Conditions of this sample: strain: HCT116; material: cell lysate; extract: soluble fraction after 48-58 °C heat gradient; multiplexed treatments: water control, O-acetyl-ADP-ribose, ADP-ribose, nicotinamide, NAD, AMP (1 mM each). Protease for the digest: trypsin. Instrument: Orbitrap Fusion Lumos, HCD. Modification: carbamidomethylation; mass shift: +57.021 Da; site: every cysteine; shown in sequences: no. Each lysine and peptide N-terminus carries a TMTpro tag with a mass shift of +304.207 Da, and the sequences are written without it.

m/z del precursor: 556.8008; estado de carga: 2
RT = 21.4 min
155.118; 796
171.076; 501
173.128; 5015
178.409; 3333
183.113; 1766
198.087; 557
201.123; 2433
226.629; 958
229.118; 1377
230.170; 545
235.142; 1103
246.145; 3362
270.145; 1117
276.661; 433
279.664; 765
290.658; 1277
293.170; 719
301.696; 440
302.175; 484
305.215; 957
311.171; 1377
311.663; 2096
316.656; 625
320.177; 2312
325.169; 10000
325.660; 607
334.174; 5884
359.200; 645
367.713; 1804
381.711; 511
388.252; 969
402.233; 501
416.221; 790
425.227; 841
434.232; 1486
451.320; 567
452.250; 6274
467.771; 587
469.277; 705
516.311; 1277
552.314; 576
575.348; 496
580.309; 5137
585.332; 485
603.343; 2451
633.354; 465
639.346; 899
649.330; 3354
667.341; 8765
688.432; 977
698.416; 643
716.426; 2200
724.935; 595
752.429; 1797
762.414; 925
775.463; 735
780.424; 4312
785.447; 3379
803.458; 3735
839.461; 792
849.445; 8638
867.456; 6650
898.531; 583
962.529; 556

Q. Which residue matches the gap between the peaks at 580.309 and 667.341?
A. That is a gap of 87.032, so it matches serine (S) (residue mass 87.032).

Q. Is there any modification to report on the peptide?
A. Yes. Mods: oxidation on M1.

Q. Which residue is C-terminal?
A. N, that is, asparagine.

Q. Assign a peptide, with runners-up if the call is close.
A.
1. M[Oxidation]QSLSLN, probability 98%

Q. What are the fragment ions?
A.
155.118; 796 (n/a)
171.076; 501 (n/a)
173.128; 5015 (internal SL-CO)
178.409; 3333 (n/a)
183.113; 1766 (internal SL-H2O)
198.087; 557 (n/a)
201.123; 2433 (internal SL)
226.629; 958 (n/a)
229.118; 1377 (y2-NH3)
230.170; 545 (n/a)
235.142; 1103 (n/a)
246.145; 3362 (y2)
270.145; 1117 (n/a)
276.661; 433 (n/a)
279.664; 765 (n/a)
290.658; 1277 (n/a)
293.170; 719 (n/a)
301.696; 440 (n/a)
302.175; 484 (n/a)
305.215; 957 (cleaved tag)
311.171; 1377 (n/a)
311.663; 2096 (n/a)
316.656; 625 (n/a)
320.177; 2312 (n/a)
325.169; 10000 (n/a)
325.660; 607 (n/a)
334.174; 5884 (n/a)
359.200; 645 (n/a)
367.713; 1804 (n/a)
381.711; 511 (n/a)
388.252; 969 (n/a)
402.233; 501 (n/a)
416.221; 790 (n/a)
425.227; 841 (n/a)
434.232; 1486 (n/a)
451.320; 567 (n/a)
452.250; 6274 (b1)
467.771; 587 (n/a)
469.277; 705 (n/a)
516.311; 1277 (b2-CH4SO)
552.314; 576 (a2)
575.348; 496 (n/a)
580.309; 5137 (b2)
585.332; 485 (n/a)
603.343; 2451 (b3-CH4SO)
633.354; 465 (n/a)
639.346; 899 (a3)
649.330; 3354 (b3-H2O)
667.341; 8765 (b3)
688.432; 977 (n/a)
698.416; 643 (n/a)
716.426; 2200 (b4-CH4SO)
724.935; 595 (n/a)
752.429; 1797 (a4)
762.414; 925 (b4-H2O)
775.463; 735 (n/a)
780.424; 4312 (b4)
785.447; 3379 (n/a)
803.458; 3735 (b5-CH4SO)
839.461; 792 (a5)
849.445; 8638 (b5-H2O)
867.456; 6650 (b5)
898.531; 583 (n/a)
962.529; 556 (b6-H2O)

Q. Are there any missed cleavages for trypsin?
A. Missed sites: 0.

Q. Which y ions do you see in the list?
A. y2.

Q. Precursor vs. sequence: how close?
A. Theoretical m/z = 556.8007, thus error = +0.2 ppm.

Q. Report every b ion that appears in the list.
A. b1, b2, b3, b4 and b5.